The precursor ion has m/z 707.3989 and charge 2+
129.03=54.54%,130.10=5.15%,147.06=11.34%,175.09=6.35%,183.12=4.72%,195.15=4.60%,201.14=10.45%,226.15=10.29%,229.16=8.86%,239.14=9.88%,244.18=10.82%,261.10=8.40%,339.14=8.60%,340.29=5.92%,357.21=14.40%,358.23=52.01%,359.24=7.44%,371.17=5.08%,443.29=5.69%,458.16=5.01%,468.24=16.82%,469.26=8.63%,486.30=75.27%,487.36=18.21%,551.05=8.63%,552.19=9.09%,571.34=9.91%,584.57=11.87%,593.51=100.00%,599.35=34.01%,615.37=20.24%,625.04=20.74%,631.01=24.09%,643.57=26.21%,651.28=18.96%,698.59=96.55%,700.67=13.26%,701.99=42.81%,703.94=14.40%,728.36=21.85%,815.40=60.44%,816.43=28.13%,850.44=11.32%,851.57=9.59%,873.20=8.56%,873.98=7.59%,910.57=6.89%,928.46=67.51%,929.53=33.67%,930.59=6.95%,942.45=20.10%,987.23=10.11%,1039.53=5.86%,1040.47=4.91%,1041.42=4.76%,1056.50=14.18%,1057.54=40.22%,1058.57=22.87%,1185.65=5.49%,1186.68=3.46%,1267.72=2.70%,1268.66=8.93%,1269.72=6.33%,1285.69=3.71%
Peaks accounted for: 147.06 y(1) +K, 261.10 y(2) +N, 358.23 y(3) +P, 486.30 y(4) +K, 615.37 y(5) +E, 728.36 y(6) +I, 815.40 y(7) +S, 1057.54 y(9) +EL, 1185.65 y(10) +K, 593.51 y(10)^2, 229.16 b(2) +LD, 357.21 b(3) +K, 599.35 b(5) +EL, 1056.50 b(9), 1267.72 b(11) +PN, 129.03 y(1)-18, 244.18 y(2)-17, 339.14 b(3)-18, 201.14 a(2), 458.16 a(4), 571.34 a(5), 468.24 b(4)-18 or y(4)-18, 928.46 y(8) or b(8), 698.59 precursor-18^2, 359.24 y(3) M+1, 487.36 y(4) M+1, 816.43 y(7) M+1, 1058.57 y(9) M+1, 1186.68 y(10) M+1
Match: LDKELSIEKPNK - almost certain, 99%
Modified residues: none; Elemental formula: C62H108N16O21; Calculated monoisotopic mass: 1412.7875 Da; Cleavages seen: 9 of 11; Measured neutral mass: 1412.783 Da; Order not fixed by the main ion series: L1-D2, E4-L5

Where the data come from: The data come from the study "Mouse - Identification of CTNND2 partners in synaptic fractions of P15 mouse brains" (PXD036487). Sampled organism(s): Mus musculus. Recorded for this sample: strain: Swiss; material: brain synaptic membrane fraction; time: postnatal day 15. The proteins had been digested by trypsin. Which instrument and fragmentation? Orbitrap Fusion and HCD. The fragment scans are low resolution (about ±0.5 m/z).